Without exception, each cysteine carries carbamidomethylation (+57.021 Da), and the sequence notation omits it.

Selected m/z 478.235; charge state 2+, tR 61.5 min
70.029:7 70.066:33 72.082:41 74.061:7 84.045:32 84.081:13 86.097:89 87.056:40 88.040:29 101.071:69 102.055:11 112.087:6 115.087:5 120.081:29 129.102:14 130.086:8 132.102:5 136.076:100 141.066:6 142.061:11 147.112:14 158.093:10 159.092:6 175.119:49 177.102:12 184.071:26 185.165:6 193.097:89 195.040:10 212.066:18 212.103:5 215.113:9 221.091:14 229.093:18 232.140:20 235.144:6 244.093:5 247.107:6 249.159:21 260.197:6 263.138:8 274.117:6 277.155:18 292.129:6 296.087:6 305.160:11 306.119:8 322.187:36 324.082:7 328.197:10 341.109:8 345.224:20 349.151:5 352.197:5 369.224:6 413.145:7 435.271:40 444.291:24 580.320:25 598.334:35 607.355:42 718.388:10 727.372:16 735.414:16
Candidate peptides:
* NNEYIFR, probability 99%
PTMs: none
Molecular formula: C43H62N12O13
Matched intensity: 45%
Bond coverage: 5 of 6
Precursor neutral mass: 954.455 Da
Residues whose order the peaks leave open: none
Fragment matches: 84.05 -> imm E-H2O, 86.10 -> imm L/I, 87.06 -> a1, 102.06 -> imm E, 112.09 -> imm R-NH3, 120.08 -> imm F, 136.08 -> imm Y, 158.09 -> y1-NH3, 175.12 -> y1, 212.07 -> b2-NH3, 229.09 -> b2, 305.16 -> y2-NH3, 322.19 -> y2, 341.11 -> b3-NH3, 435.27 -> y3, 580.32 -> y4-H2O, 598.33 -> y4, 727.37 -> y5

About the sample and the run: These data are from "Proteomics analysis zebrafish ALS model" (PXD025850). organism=Danio rerio. Conditions of this sample: material: whole larvae; time: 6 days post fertilization. Cleaved with trypsin. Note that the instrument was Q Exactive.